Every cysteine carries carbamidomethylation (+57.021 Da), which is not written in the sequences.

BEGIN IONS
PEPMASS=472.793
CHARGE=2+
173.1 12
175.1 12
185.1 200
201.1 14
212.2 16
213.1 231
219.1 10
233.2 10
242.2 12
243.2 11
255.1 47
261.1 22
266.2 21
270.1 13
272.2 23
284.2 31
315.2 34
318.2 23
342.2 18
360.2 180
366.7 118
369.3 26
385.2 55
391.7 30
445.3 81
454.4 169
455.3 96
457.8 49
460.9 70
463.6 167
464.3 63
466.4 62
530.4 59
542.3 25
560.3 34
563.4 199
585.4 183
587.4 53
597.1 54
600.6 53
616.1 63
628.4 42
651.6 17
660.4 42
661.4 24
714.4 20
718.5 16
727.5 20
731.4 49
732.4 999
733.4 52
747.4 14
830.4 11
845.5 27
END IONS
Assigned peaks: 284.2 is y2, 385.2 is y3, 585.4 is y5, 732.4 is y6, 366.7 is y6²⁺, 845.5 is y7, 213.1 is b2, 360.2 is b3, 560.3 is b5, 661.4 is b6, 266.2 is y2-H2O, 542.3 is b5-H2O, 445.3 is a4, 185.1 is y1 or a2, 463.6 is precursor-H2O²⁺, 733.4 is y6+i
Matches:
* VLFLSTVR(+10) - 99%
Modified residues: a heavy SILAC label on R8; Molecular formula: C38[13C]6H75N7[15N]4O11; Calculated mass: 943.5730 Da; Bonds covered: 5 of 7; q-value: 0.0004; Taxon: Homo sapiens; Observed mass: 943.571 Da

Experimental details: Sample source (organism): Homo sapiens. Sample conditions: strain: 293T; material: cell lysate; extract: streptavidin affinity purification. Enzymatic digestion was performed using trypsin. Instrument of acquisition: LTQ Orbitrap Velos. Fragment masses are of low resolution, good to about 0.5 m/z.